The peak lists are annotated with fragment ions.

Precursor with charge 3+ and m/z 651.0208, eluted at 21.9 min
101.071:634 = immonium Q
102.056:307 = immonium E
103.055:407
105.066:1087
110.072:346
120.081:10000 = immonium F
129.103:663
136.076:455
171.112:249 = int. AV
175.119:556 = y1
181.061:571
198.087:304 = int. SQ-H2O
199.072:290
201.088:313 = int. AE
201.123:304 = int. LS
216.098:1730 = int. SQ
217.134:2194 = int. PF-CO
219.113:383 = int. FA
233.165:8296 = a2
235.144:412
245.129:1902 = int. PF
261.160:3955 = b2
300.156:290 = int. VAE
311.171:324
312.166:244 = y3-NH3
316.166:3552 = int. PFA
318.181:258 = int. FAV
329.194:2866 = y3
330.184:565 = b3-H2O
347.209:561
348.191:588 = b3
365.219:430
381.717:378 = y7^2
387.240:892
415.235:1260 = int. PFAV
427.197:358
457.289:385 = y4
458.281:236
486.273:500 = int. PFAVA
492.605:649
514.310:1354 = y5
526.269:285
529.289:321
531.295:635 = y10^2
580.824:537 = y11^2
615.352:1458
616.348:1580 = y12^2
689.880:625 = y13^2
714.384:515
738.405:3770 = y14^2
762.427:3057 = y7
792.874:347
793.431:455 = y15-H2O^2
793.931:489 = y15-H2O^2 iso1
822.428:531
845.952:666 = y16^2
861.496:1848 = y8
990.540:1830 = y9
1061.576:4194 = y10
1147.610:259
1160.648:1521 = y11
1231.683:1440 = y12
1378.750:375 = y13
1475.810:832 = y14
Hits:
1) FLSQPFAVAEVFTGKPGR: high
Molecular formula: C92H139N23O24; Error: +2.2 ppm; Share of listed intensity explained: 86%; Bonds covered: 14 of 17; Protein's organism: Plasmodium falciparum; Observed mass: 1950.041 Da; Residues whose order the peaks leave open: F1-L2, F12-T13, P16-G17

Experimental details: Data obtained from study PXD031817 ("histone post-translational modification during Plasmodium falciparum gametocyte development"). The sample was sourced from Plasmodium falciparum 3D7. Sample conditions: strain: 3D7; material: gametocytes; extract: acid-extracted histones, in-gel digest. Digestion was done with trypsin. The mass spectrometer used for acquisition was Q Exactive Plus.